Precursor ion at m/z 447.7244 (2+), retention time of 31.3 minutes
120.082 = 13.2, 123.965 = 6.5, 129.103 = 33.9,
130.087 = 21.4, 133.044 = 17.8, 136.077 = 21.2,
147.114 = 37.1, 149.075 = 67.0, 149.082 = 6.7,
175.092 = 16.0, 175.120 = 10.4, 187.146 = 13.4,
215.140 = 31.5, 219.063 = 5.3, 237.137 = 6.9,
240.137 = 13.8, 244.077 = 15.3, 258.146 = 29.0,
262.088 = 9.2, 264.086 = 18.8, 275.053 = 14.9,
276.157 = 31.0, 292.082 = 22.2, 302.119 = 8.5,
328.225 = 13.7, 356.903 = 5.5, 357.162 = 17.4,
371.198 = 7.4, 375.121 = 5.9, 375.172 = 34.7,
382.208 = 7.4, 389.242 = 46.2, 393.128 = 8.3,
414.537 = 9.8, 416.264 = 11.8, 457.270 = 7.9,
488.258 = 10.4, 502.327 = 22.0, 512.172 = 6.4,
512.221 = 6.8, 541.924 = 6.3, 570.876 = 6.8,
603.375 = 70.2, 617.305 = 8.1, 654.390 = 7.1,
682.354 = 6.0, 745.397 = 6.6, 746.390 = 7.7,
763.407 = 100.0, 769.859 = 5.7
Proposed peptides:
* MC(cam)TLLEK (very high, 99%)
Modified residues: carbamidomethylation on C2 | Elemental formula: C37H67N9O12S2 | Explained intensity: 69% | Backbone bonds with an ion: 6 of 6 | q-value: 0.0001 | Protein: Coatomer subunit alpha (LOC113495443, A0A7E5VNQ1) | Protein positions: 40-46 | Taxon: Trichoplusia ni | Measured neutral mass: 893.434 Da | Stretches of unproven order: none
Annotation: 147.114 y1 +K; 276.157 y2 +E; 389.242 y3 +L; 502.327 y4 +L; 603.375 y5 +T; 763.407 y6 +C(cam); 382.208 y6++; 292.082 b2 +MC(cam); 393.128 b3 +T; 129.103 y1-H2O; 130.087 y1-NH3; 258.146 y2-H2O; 745.397 y6-H2O; 375.121 b3-H2O; 264.086 a2; 187.146 int TL-CO; 215.140 int TL; 244.077 int C(cam)T-H2O; 262.088 int C(cam)T; 328.225 int TLL; 357.162 int C(cam)TL-H2O; 375.172 int C(cam)TL; 457.270 int TLLE; 488.258 int C(cam)TLL; 133.044 C(cam) immonium

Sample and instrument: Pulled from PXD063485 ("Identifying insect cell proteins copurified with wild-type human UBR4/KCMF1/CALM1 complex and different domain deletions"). Sample source (organism): Trichoplusia ni. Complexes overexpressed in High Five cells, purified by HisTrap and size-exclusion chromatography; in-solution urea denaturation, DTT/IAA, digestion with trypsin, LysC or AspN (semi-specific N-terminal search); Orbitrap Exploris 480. Recorded for this sample: strain: High Five cells; material: purified recombinant human UBR4/KCMF1/CALM1 complex with copurified insect proteins; extract: HisTrap affinity and size-exclusion purification. Digestion was done with trypsin. The spectra come from Orbitrap Exploris 480, and fragmentation was by HCD.